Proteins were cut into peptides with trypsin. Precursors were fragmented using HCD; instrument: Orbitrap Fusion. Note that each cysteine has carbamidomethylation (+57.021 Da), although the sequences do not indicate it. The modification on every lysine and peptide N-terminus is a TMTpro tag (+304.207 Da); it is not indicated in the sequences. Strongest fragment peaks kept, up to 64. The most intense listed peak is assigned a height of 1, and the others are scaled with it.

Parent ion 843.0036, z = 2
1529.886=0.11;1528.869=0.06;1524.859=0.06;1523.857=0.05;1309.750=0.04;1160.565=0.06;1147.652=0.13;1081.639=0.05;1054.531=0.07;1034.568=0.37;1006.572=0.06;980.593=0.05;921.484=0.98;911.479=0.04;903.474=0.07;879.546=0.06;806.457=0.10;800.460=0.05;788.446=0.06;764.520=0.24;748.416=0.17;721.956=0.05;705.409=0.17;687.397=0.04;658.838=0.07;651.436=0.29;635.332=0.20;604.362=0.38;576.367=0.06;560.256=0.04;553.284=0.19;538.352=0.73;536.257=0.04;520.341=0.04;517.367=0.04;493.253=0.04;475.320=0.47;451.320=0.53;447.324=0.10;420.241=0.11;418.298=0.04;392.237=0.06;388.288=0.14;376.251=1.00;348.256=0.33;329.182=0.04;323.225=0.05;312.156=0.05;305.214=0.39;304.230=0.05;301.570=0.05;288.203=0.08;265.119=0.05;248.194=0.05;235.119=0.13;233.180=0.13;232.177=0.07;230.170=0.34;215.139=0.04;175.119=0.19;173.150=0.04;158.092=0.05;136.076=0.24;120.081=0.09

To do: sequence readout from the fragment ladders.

Precursor m/z 843.0036, charge 2+, neutral mass 1683.993 Da.

Beginning at water plus a proton (19.018), read the y ions from the C-terminus:
y1 451.320: +432.302 = K(+304.21)
y2 538.352: +87.032 = S
y3 651.436: +113.084 = L/I
y4 764.520: +113.084 = L/I
y5 879.546: +115.026 = D
y6 980.593: +101.047 = T
y7 1081.639: +101.046 = T
y9 1309.750: +228.111 = possibly D + L/I, or E + V, or M + P
Intact peptide (MH+) less the final y ion: 375.25 = A with the terminal +304.21

b ladder (N-terminus first), start = proton (1.007):
b1 376.251: +375.244 = A with the terminal +304.21
b2 475.320: +99.069 = V
b3 604.362: +129.042 = E
b4 705.409: +101.047 = T
b5 806.457: +101.048 = T
b6 921.484: +115.027 = D
b7 1034.568: +113.084 = L/I
b8 1147.652: +113.084 = L/I
From the final b ion to the full peptide (MH+, water subtracted): 519.34 = possibly K(+304.21) + S

So the match is AVETTDIISK, and its mass works out to 1683.990 Da. The mass differences alone cannot distinguish L from I.

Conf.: 99%
Explained peaks: whole tag 305.214, a1 348.256, b1 376.251, a2 447.324, y1 451.320, b2 475.320, y2-H2O 520.341, y2 538.352, a3 576.367, b3 604.362, y3 651.436, b4-H2O 687.397, b4 705.409, y4 764.520, b5-H2O 788.446, b5 806.457, y5 879.546, b6-H2O 903.474, b6 921.484, y6 980.593, a7 1006.572, b7 1034.568, y7 1081.639, b8 1147.652, y9 1309.750